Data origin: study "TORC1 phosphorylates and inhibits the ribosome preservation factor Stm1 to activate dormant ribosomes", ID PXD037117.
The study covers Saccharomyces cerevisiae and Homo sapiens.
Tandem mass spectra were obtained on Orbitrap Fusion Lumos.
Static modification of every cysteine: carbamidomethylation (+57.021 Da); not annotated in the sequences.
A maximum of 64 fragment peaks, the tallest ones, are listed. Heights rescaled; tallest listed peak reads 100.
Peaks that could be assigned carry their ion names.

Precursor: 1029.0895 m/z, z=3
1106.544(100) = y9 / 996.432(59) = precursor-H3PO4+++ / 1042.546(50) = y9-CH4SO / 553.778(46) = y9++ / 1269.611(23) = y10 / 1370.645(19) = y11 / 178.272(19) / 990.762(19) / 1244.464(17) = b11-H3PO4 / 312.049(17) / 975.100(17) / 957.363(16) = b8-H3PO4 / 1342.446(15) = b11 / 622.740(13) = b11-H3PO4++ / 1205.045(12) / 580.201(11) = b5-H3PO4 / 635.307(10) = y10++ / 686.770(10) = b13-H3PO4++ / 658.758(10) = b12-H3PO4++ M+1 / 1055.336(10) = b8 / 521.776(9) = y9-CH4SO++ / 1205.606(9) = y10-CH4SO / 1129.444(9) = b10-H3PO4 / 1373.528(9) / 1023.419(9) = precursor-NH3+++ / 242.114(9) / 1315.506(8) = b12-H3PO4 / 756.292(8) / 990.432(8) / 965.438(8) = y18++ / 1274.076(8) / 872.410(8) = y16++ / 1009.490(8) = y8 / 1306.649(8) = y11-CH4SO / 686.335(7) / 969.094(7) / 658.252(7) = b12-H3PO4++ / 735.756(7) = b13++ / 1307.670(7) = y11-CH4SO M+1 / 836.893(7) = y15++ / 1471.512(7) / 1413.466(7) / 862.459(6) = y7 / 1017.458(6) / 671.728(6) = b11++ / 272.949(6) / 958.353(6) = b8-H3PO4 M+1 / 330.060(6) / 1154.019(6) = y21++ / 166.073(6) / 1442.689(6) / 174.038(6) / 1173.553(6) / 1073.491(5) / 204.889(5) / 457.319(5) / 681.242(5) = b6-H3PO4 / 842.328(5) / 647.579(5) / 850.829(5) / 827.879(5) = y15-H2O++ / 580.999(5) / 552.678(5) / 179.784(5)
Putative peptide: S[Phospho]DEEHTFETADAGSSATYPM[Oxidation]QCSALRK (highly likely, 95%)
Modifications: phosphorylation on S1 and oxidation on M20
Molecular formula: C123H190N35O52PS2
Precursor error: -0.4 ppm
Cleavages seen: 11 of 26
Stretches of unproven order: S1-T6, F7-E8, A10-D11, S14-A16, Q21-K27